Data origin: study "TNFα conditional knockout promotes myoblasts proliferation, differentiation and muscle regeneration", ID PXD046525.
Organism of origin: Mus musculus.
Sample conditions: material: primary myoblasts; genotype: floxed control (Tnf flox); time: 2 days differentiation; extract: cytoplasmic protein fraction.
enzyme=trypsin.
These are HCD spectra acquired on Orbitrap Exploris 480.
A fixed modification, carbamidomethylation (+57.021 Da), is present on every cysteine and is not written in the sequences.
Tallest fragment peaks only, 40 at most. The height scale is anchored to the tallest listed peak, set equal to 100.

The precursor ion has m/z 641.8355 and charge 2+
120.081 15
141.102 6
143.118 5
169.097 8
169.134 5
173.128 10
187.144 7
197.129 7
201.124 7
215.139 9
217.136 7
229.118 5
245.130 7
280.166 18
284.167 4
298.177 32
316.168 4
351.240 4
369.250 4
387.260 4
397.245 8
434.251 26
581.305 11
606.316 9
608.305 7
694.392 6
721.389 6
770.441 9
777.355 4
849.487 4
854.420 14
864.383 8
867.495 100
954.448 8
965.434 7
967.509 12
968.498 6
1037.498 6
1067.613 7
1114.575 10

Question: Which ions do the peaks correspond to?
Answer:
  120.081 imm(F)
  141.102 a2
  169.097 b2
  316.168 b3
  581.305 y5
  606.316 y10++
  694.392 y6
  854.420 y7
  967.509 y8
  1114.575 y9

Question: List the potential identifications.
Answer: APFLCLPEAHK, 99%

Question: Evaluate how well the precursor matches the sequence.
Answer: The mass error is +1.9 ppm, as the calculated m/z is 641.8343.

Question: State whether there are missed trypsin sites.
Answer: None present.

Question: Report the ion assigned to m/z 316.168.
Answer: What appears at m/z 316.168 is b3, namely the first 3 residues (APF), charge 1+.

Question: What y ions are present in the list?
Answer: y5, y6, y7, y8, y9 and y10.